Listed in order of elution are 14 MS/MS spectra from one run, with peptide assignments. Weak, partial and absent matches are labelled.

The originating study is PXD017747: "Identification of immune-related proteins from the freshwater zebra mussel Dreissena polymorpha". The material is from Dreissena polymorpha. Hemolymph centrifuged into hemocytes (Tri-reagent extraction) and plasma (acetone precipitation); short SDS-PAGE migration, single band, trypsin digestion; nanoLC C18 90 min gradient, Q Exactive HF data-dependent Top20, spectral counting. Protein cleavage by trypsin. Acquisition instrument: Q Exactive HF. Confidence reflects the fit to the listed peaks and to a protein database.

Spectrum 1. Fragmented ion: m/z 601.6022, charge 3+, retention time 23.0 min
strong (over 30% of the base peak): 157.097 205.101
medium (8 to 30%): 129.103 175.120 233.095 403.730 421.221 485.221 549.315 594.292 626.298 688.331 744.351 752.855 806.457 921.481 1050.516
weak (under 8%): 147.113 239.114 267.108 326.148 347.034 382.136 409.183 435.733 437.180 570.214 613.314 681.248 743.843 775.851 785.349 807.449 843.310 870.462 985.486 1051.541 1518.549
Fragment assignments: 205.101: a2+, 233.095: b2+, 549.315: y4-CH4SO+, 175.120: y1+, 921.481: y8-CH4SO+, 806.457: y7-CH4SO+, 626.298: y10++, 485.221: y3+, 421.221: y3-CH4SO+, 403.730: y7-CH4SO++, 870.462: y7+, 613.314: y4+, 985.486: y8+, 775.851: y13-H2O++, 435.733: y7++, 382.136: internal HED, 326.148: internal STH
Best match: TMESTHEDSGIKYM[+15.9949]R via the M+2 peak
Est. probability: 99%
Mods: oxidation on M14 | Matched intensity: 46% | Organism: Dreissena polymorpha | Residues the ladder does not order: T1-M2, E3-T5, H6-E7, S9-I11, Y13-M14

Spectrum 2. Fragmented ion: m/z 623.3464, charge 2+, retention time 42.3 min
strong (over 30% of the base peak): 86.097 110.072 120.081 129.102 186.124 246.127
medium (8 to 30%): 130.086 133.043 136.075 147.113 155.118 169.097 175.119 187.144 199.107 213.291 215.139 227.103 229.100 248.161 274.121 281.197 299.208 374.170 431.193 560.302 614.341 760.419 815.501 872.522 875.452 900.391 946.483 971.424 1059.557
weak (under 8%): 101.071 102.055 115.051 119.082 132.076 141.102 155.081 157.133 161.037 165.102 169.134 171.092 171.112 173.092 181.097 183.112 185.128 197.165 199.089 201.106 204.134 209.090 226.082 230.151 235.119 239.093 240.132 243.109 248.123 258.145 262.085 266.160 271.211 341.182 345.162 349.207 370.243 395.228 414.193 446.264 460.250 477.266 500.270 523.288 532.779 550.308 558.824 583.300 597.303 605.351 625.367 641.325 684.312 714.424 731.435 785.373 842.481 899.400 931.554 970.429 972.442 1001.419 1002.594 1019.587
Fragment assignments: 129.102: y1-H2O+, 186.124: b2+, 86.097: Imm-L/I, 147.113: y1+, 946.483: y9+, 281.197: b3-H2O+, 130.086: y1-NH3+, 875.452: y8+, 1059.557: y10+, 299.208: b3+, 760.419: y7+, 560.302: y5+, 169.097: b2-NH3+, 446.264: y4+, 370.243: b4+, 258.145: y2-H2O+, 102.055: Imm-E, 271.211: a3+
Best match: GKLADSLNGLEK via the M+1 peak
Est. probability: 99%
Mods: none | Matched intensity: 36% | Residues the ladder does not order: G1-K2, S6-L7, G9-E11

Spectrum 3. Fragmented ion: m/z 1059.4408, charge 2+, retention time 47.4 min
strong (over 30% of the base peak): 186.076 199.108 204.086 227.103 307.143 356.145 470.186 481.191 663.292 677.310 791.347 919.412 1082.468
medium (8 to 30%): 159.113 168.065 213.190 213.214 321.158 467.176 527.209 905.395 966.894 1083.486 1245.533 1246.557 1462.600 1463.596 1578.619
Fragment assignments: 677.310: y5+, 227.103: internal PE, 481.191: y3+, 356.145: internal PEE, 919.412: y8+, 470.186: internal PEEN, 307.143: y2+, 199.108: internal PE-CO, 1082.468: y9+, 791.347: y6+, 159.113: a2+, 1245.533: y10+, 1463.596: y12+ isotope, 527.209: internal PEENG, 1462.600: y12+
Best match: SVPEENGC[+57.0215]YYGANPVC[+71.0371]C[+57.0215]K
Est. probability: 40%

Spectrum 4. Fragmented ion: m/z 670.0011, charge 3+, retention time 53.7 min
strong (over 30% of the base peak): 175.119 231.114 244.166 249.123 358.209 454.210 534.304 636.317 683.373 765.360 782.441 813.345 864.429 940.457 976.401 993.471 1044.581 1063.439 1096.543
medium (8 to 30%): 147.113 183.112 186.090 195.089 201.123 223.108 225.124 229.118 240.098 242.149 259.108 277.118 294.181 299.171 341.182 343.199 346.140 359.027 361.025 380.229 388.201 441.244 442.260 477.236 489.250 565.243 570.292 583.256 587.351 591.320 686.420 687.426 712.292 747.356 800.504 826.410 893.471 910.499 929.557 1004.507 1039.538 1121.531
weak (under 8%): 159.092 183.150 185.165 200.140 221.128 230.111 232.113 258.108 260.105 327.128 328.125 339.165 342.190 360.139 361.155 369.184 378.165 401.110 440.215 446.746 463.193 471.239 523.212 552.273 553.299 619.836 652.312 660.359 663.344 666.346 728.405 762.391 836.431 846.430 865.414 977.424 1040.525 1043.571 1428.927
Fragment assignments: 683.373: b6+, 940.457: y16++, 175.119: y1+, 242.149: b2+, 1121.531: y9-H2O+, 826.410: y14++, 225.124: b2-NH3+, 570.292: y9++, 666.346: b6-NH3+, 619.836: b11++, 339.165: b3-H2O+
Best match: QLDNIVGERGRLDSELR and a calcium ion in place of two protons (+37.947 Da), position not fixed by the fragments
Est. probability: 30%

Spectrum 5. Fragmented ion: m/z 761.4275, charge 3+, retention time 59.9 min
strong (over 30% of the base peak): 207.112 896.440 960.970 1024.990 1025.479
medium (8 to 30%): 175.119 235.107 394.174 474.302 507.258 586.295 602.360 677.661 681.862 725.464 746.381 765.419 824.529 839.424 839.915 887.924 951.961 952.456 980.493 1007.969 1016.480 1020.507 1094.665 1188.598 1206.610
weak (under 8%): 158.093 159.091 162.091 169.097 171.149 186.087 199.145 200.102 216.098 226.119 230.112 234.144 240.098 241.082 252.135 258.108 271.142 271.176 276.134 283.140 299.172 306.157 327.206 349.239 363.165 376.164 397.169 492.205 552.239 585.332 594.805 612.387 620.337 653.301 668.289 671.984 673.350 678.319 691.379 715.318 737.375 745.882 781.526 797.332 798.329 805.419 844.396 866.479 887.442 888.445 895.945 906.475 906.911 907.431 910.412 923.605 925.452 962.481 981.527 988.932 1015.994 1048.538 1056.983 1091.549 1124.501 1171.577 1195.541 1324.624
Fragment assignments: 394.174: y3+, 725.464: b6+, 1020.507: y9+, 824.529: b7+, 1188.598: y11+, 507.258: y4+, 586.295: y11-NH3++, 1094.665: b10+, 906.475: y8+, 612.387: b5+, 620.337: y5+, 691.379: y6+, 1091.549: y10+, 805.419: y7+, 923.605: b8+, 594.805: y11++, 234.144: y2+, 1171.577: y11-NH3+, 376.164: y3-H2O+
Best match: K[+43.0058]NVKVIVVGNPANTNALIC[+57.0215]SK
Est. probability: 60%
Lower-ranked matches: KNVK[+43.0058]VIVVGNPANTNALIC[+57.0215]SK - 30%
Same sequence; the site is what is uncertain.

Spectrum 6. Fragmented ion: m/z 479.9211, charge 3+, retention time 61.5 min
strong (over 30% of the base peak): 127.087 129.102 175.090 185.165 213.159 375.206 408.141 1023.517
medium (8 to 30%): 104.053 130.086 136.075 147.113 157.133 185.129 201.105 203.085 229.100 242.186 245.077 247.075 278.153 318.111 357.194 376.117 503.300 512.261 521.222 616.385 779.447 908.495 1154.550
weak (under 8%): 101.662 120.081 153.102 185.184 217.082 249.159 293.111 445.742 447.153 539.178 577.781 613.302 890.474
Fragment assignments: 185.165: a2+, 408.141: internal DEY, 129.102: y1-H2O+, 1023.517: y8+, 213.159: b2+, 147.113: y1+, 318.111: internal AMD, 779.447: y6+, 616.385: y5+, 136.075: Imm-Y, 908.495: y7+, 130.086: y1-NH3+, 104.053: Imm-M, 242.186: y2-H2O+, 512.261: y8++, 376.117: internal MDE, 1154.550: y9+, 357.194: internal MKP, 613.302: y10++, 447.153: internal AMDE, 577.781: y9++, 445.742: y7-H2O++, 539.178: internal MDEY, 890.474: y7-H2O+
Best match: VLAMDEYMKPIK
Est. probability: 75%

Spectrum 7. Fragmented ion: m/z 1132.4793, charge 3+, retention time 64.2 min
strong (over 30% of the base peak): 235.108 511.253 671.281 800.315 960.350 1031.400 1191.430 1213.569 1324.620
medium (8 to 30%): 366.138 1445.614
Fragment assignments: 1191.430: y10+, 960.350: y8+, 1031.400: y9+, 671.281: y6+, 235.108: b2+, 511.253: y5+, 800.315: y7+
Best match: YAGNTQFEIFHSSYGINM[+15.9949]QC[+57.0215]AC[+57.0215]EC[+57.0215]GGSYK
Est. probability: 80%
Lower-ranked matches: YAGNTQFEIFH[+15.9949]SSYGINMQC[+57.0215]AC[+57.0215]EC[+57.0215]GGSYK - 5%
Same sequence; the site is what is uncertain.
Organism: Dreissena polymorpha

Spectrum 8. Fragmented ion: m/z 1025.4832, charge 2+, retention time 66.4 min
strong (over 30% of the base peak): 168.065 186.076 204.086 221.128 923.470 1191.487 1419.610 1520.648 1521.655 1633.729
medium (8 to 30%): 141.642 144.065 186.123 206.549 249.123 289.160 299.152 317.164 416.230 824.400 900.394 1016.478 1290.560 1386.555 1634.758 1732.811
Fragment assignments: 1521.655: y12+ isotope, 1520.648: y12+, 1191.487: y9+, 1633.729: y13+, 1419.610: y11+, 1290.560: y10+, 186.123: b2+, 416.230: b4+, 1732.811: y14+, 1016.478: precursor-NH3++, 317.164: b3+, 299.152: b3-H2O+
Best match: GKMVLTEVYEC[+57.0215]C[+57.0215]VGFTR via the M+1 peak
Est. probability: 90%
Mods: carbamidomethylation on C11 and carbamidomethylation on C12 | Matched intensity: 40% | Residues the ladder does not order: G1-K2, Y9-R17

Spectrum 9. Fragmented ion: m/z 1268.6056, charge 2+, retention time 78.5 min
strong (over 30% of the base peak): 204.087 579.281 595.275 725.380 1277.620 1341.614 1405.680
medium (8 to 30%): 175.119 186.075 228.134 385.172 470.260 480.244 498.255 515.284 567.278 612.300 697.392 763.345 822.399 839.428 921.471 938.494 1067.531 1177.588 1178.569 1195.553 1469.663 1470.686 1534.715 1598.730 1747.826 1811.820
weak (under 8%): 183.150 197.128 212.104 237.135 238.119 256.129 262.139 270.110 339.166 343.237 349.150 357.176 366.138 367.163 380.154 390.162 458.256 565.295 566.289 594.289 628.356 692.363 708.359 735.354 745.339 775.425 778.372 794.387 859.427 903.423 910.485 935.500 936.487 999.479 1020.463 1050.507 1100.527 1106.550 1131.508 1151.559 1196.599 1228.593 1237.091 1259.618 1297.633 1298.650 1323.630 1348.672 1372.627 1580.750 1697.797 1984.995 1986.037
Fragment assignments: 1341.614: y12+, 1277.620: y12-CH4SO+, 579.281: y5+, 725.380: b7+, 595.275: b6-NH3+, 1405.680: y14-CH4SO+, 839.428: b8+, 1469.663: y14+, 385.172: b4+, 1811.820: y17+, 938.494: b9+, 515.284: y5-CH4SO+, 1598.730: y15+, 612.300: b6+, 498.255: b5+, 1534.715: y15-CH4SO+, 822.399: b8-NH3+, 1747.826: y17-CH4SO+, 697.392: a7+, 470.260: a5+, 1067.531: b10+, 921.471: b9-NH3+, 228.134: a3+, 1178.569: b12-NH3+, 480.244: b5-H2O+, 1177.588: b12-H2O+, 1259.618: precursor-H2O++, 999.479: y8+, 1106.550: b11-H2O+, 1697.797: b17+, 367.163: b4-H2O+, 1323.630: y12-H2O+, 708.359: b7-NH3+, 1100.527: y9+, 357.176: a4+, 262.139: y2+, 238.119: b3-H2O+, 692.363: y6+, 735.354: y14++, 256.129: b3+, 1050.507: b10-NH3+, 594.289: b6-H2O+
Best match: PGTELNLNVEGAPGSTC[+57.0215]FIGM[+15.9949]LDK
Est. probability: 99%
Mods: carbamidomethylation on C17 and oxidation on M21 | Matched intensity: 65% | Residues the ladder does not order: P1-T3, G11-A12, P13-S15, G20-L22, D23-K24

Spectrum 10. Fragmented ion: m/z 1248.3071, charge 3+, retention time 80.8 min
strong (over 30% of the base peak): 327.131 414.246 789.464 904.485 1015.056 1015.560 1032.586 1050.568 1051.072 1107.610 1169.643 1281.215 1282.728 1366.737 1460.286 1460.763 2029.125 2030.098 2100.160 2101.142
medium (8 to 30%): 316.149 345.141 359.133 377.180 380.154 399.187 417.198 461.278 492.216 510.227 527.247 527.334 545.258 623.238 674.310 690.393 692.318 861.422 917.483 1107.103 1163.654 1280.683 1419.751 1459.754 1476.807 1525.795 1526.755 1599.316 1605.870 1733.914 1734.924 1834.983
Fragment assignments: 1051.072: y19++ isotope, 414.246: y4+, 1015.560: y9-NH3+, 2029.125: y18+, 789.464: y7+, 1169.643: y10+, 1050.568: y19++, 1015.056: y18++, 1107.610: y20++ isotope, 1366.737: y25++, 904.485: y8+, 327.131: internal DTQ-H2O, 1032.586: y9+, 1282.728: y11+, 2100.160: y19+, 1476.807: y13+, 1734.924: y15+ isotope, 1280.683: y23++, 674.310: b6-H2O+, 417.198: b4+, 1107.103: y20++, 377.180: internal TQF, 1733.914: y15+, 316.149: b3+, 545.258: b5+, 345.141: internal DTQ, 527.334: y5+, 690.393: y6+, 527.247: b5-H2O+, 692.318: b6+, 1163.654: y21++, 1459.754: y26++, 399.187: b4-H2O+, 359.133: internal WGD, 461.278: internal SFLI
Best match: SIDTQFMWGDSFLIAPVVEQGHLHKDVYLPAAR via the M+2 peak
Est. probability: 85%
Lower-ranked matches: SIDTQFMWGDSFLIAPVVEQ[+0.9840]GHLHKDVYLPAAR via the M+1 peak - 10%
Either deamidation, or the instrument picked a heavier isotope.
Mods: none | Matched intensity: 74% | Organism: Dreissena polymorpha | Residues the ladder does not order: S1-D3, G9-D10, S11-F12, P16-V18, E19-Q20, G21-H22, P30-R33

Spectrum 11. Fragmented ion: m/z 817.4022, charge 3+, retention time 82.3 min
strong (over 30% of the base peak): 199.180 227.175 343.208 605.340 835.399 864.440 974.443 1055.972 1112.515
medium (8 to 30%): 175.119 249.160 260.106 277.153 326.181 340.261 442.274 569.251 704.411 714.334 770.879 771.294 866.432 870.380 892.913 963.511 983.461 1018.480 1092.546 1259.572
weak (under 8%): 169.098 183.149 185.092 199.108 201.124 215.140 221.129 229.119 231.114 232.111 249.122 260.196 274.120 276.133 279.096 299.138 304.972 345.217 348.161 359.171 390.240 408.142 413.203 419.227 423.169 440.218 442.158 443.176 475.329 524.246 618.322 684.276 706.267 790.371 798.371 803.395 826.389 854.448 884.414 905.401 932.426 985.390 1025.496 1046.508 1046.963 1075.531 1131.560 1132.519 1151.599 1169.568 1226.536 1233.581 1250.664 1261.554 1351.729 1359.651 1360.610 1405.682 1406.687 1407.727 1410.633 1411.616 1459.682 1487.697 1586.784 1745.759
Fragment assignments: 199.180: a2+, 227.175: b2+, 974.443: y16++, 1112.515: y18++, 1055.972: y17++, 605.340: y5+, 835.399: y14++, 864.440: y7+, 343.208: y3+, 714.334: y12++, 892.913: y15++, 704.411: y6+, 249.160: internal LY-CO, 175.119: y1+, 340.261: b3+, 770.879: y13++, 326.181: y3-NH3+, 277.153: internal LY, 442.274: y4+, 963.511: y8+, 1092.546: y9+, 260.106: internal VC[+57.0215], 232.111: internal VC[+57.0215]-CO, 201.124: internal EV-CO, 1487.697: b12+, 169.098: internal PA, 1075.531: y9-NH3+, 1410.633: y12-NH3+, 408.142: internal YDE, 279.096: internal YD, 442.158: internal YYD, 390.240: internal ILY, 229.119: internal EV, 1226.536: y10-NH3+, 440.218: internal LYY, 1046.963: y17-H2O++, 423.169: internal C[+57.0215]VY, 826.389: y14-H2O++, 185.092: internal PS
Best match: LILYYDEIPSEEVC[+57.0215]VYVPAR, carrying a sodium ion in place of a proton (+21.982 Da) at an undetermined site
Est. probability: 90%
Organism: Dreissena polymorpha

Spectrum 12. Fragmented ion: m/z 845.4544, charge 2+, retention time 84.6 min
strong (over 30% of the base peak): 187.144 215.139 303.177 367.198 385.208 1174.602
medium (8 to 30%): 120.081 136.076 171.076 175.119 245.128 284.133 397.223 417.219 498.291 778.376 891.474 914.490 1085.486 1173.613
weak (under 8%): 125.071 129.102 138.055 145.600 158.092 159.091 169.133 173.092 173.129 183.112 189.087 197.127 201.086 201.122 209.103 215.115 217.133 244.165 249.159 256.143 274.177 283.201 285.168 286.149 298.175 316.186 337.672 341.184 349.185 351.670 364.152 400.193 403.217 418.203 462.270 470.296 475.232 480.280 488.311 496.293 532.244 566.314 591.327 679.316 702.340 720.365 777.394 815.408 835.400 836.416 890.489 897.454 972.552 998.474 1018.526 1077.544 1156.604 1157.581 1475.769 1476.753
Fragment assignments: 1174.602: y9+, 303.177: y2+, 215.139: b2+, 187.144: a2+, 385.208: b4-H2O+, 120.081: Imm-F, 175.119: y1+, 891.474: y7+, 778.376: y6+, 397.223: internal IPW, 171.076: internal TS-H2O, 498.291: b5-H2O+, 316.186: b3+, 679.316: y5+, 1157.581: y9-NH3+, 532.244: y4+, 201.122: internal SI, 197.127: b2-H2O+, 403.217: b4+, 286.149: y2-NH3+, 298.175: b3-H2O+, 159.091: Imm-W, 1077.544: y8+, 173.129: internal SI-CO, 418.203: y3+, 189.087: internal TS, 285.168: y2-H2O+, 1475.769: y12+, 400.193: y3-H2O+, 158.092: y1-NH3+, 496.293: internal PWIV, 183.112: internal SI-H2O
Best match: TITSIPWIVFNN[+0.9840]QR
Est. probability: 90%
Lower-ranked matches: TITSIPWIVFN[+0.9840]NQR - 10%
Same sequence; the site is what is uncertain.
Mods: deamidation on N12 | Matched intensity: 66% | Organism: Dreissena polymorpha | Residues the ladder does not order: T1-I2

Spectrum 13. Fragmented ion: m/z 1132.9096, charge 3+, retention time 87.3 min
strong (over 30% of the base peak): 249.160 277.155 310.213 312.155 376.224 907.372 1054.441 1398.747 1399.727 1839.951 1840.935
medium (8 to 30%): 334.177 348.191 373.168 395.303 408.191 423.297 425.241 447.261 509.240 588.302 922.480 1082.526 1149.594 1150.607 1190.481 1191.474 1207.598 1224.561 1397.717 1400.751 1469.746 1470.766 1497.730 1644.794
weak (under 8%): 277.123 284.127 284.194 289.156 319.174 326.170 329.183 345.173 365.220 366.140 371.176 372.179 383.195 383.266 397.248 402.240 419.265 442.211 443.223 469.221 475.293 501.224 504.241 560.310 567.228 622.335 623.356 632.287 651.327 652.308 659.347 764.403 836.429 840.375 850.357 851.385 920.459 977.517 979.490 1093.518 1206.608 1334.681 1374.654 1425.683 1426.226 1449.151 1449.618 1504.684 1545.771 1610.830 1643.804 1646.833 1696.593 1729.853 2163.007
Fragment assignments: 277.155: b2+, 376.224: b3+, 249.160: a2+, 312.155: internal PDV, 509.240: y4+, 588.302: internal PDVLY, 1497.730: y12+, 408.191: y3+, 425.241: internal PDVL, 1093.518: y9+, 1206.608: y10+, 2163.007: y18+, 851.385: y7+, 979.490: y8+, 1610.830: y13+, 1334.681: y11+, 475.293: b4+, 383.266: internal LVVA, 383.195: internal VAPD, 284.127: internal APD
Best match: YLVVAPDVLYVGAM[+15.9949]NYLYQLNKNDLTC[+57.0215]TK via the M+2 peak
Est. probability: 55%
Lower-ranked matches: YLVVAPDVLYVGAM[+15.9949]N[+0.9840]YLYQLNKNDLTC[+57.0215]TK via the M+1 peak - 35%
Either deamidation, or the instrument picked a heavier isotope.
Organism: Dreissena polymorpha

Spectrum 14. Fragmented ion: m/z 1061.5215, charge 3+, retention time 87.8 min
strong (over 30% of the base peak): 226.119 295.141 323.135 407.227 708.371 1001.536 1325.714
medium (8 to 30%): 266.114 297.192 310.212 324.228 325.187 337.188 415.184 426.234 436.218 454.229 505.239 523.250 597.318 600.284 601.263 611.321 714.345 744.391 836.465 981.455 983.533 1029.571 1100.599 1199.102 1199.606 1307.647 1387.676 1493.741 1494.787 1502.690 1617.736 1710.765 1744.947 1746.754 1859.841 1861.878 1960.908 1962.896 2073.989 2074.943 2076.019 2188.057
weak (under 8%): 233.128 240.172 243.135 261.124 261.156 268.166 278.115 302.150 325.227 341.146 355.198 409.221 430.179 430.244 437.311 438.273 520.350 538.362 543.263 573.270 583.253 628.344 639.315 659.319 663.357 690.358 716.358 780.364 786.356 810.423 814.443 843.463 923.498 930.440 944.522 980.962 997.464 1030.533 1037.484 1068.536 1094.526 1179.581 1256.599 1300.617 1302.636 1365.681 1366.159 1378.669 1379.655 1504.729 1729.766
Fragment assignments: 708.371: y6+, 323.135: b4-H2O+, 407.227: y3+, 1960.908: y17+, 1746.754: y15+, 324.228: internal PLL, 266.114: b3-H2O+, 325.187: internal NPL, 1199.606: y21++ isotope, 1617.736: y14+, 523.250: b6-H2O+, 1387.676: y12+, 436.218: b5-H2O+, 1859.841: y16+, 2073.989: y18+, 836.465: y7+, 426.234: a5+, 1962.896: b19-NH3+, 1199.102: y21++, 454.229: b5+, 1502.690: y13+, 600.284: internal PGLSMN, 983.533: y8+, 611.321: y5+, 786.356: b8+, 268.166: internal PGL, 1300.617: y11+, 438.273: internal NPLL, 243.135: internal LE, 1379.655: b26-H2O++, 437.311: internal PLLL, 538.362: internal PLLLT, 233.128: internal PY-CO, 430.244: internal FKPG, 1729.766: y15-NH3+, 341.146: b4+, 930.440: y16++, 261.124: internal PY, 1037.484: y18++, 980.962: y17++, 355.198: internal PGLS, 302.150: internal PGF
Best match: EGPGLSMNPLLLTLEDDSD[-18.0106]GYFKPGFPYK
Est. probability: 75%
Lower-ranked matches: EGPGLSMNPLLLTLEDDS[-18.0106]DGYFKPGFPYK - 10%
Same sequence; the site is what is uncertain.